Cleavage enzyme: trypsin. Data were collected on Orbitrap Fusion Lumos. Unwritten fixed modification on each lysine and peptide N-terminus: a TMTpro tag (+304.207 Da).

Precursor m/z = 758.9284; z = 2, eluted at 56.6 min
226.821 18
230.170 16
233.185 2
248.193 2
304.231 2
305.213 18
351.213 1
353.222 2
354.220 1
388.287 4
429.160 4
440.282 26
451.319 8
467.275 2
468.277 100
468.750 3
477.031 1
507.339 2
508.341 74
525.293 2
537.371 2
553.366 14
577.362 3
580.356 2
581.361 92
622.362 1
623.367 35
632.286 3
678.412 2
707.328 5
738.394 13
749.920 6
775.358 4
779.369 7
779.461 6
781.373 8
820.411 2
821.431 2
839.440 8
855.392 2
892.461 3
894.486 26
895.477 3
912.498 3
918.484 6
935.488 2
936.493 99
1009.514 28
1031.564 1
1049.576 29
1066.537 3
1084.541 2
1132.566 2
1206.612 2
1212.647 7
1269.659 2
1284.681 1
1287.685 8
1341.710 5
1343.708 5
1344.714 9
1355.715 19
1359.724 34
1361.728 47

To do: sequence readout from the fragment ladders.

Precursor (2+) at m/z 758.9284: neutral mass 1515.842 Da.

y-ion series, C-terminus onward, starting at 19.018 (water plus a proton):
y1 451.319: +432.301 = K(+304.21)
y2 508.341: +57.022 = G
y3 623.367: +115.026 = maybe D
y4 738.394: +115.027 = D
y5 839.440: +101.046 = T
y6 936.493: +97.053 = P
y7 1049.576: +113.083 = L/I
What remains between the final y ion and the whole peptide (MH+)? 467.27 = Y with the terminal +304.21

b ions, from the N-terminus, starting at a proton (1.007):
b1 468.277: +467.270 = Y with the terminal +304.21
b2 581.361: +113.084 = L/I
b3 678.412: +97.051 = P
b4 779.461: +101.049 = T
b5 894.486: +115.025 = D
b6 1009.514: +115.028 = maybe D
b7 1066.537: +57.023 = G
Remainder from the last b ion to MH+ minus water: 432.30 = K(+304.21)

So far the sequence reads YLPTD<gap 115.028>GK, with masses in place of the unread parts. L stands for leucine or isoleucine, which have the same mass.

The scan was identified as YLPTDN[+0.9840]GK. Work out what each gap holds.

The gap of 115.028 is N[+0.9840], calculated 115.027.
The peptide's calculated mass is 1515.843 Da.

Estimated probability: 99%
Annotation:
* 305.213 = cleaved tag
* 429.160 = int PTDN[+0.9840]
* 440.282 = a1
* 451.319 = y1
* 468.277 = b1
* 468.750 = y6(2+)
* 508.341 = y2
* 525.293 = y7(2+)
* 553.366 = a2
* 581.361 = b2
* 623.367 = y3
* 678.412 = b3
* 738.394 = y4
* 749.920 = precursor-18(2+)
* 779.461 = b4
* 821.431 = y5-18
* 839.440 = y5
* 894.486 = b5
* 918.484 = y6-18
* 936.493 = y6
* 1009.514 = b6
* 1031.564 = y7-18
* 1049.576 = y7
* 1066.537 = b7